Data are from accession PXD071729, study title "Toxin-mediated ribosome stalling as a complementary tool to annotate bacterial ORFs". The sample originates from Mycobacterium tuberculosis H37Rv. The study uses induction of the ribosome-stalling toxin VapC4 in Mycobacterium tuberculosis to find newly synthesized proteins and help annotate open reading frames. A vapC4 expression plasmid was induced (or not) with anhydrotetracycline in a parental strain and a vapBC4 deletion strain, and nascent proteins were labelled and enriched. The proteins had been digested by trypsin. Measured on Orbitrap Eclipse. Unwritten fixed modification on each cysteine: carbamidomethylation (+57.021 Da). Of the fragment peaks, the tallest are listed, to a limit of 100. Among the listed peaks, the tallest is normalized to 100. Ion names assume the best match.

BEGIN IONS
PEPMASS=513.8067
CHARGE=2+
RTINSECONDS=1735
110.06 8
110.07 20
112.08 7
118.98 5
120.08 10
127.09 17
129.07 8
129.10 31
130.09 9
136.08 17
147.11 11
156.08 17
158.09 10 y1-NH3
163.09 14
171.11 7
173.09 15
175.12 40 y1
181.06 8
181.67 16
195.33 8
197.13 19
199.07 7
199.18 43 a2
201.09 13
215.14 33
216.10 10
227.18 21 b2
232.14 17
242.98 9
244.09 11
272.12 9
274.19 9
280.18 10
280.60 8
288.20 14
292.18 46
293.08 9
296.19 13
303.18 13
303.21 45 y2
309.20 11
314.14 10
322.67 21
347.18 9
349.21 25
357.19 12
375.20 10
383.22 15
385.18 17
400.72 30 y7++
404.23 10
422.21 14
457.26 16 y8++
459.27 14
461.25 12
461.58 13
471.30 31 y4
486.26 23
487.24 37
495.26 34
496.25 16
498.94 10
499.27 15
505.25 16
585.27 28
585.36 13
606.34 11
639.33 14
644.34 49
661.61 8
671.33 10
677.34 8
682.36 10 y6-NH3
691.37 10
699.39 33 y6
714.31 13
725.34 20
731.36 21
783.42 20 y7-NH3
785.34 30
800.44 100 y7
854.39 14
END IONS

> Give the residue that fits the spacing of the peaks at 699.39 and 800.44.
The gap amounts to 101.05; the matching residue is threonine (T) at residue mass 101.05.

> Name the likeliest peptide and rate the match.
LLTNNPAKR (confident)
Probably mixed in: ELAEAEAGTH/2 at m/z 514.24, with y1 156.08, y4 385.18, y6 585.27, y7 714.31, y8 785.34